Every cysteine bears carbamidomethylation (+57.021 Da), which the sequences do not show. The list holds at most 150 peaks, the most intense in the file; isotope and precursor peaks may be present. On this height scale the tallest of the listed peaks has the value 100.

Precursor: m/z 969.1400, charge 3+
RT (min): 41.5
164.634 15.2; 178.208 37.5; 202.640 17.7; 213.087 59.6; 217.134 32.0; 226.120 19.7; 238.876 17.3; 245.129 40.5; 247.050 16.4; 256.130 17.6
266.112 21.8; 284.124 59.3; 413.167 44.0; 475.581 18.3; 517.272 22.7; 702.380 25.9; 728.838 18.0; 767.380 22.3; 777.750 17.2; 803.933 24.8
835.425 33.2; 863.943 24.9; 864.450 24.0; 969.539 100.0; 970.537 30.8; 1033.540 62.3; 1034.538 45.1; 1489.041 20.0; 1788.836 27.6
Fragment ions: 213.087: b2 | 217.134: int(PF-CO) | 245.129: int(PF) | 256.130: a3 | 266.112: b3-H2O | 284.124: b3 | 413.167: b4 | 517.272: y9 2+ | 702.380: y6-CH4SO | 767.380: int(PFVFFE) | 835.425: y16 2+ | 863.943: y17 2+ | 864.450: y17 2+ isotope | 969.539: y9-CH4SO | 970.537: y9-CH4SO isotope | 1033.540: y9 | 1034.538: y9 isotope
Suggested sequence: (+26)-EGAEPFVFFEGPPSANGLPGIHHVM(ox)AR (unlikely); else (+26)-EGAEPFVFFEGPPSANGLP(ox)GIHHVMAR (unlikely)

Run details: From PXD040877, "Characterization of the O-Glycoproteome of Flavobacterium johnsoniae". In terms of species, the sample is from Flavobacterium johnsoniae UW101. Experimental condition: strain: UW101; extract: SDS-PAGE gel bands, trypsin digest. Proteins were subjected to digestion with trypsin. Instrument used: Orbitrap Fusion Lumos.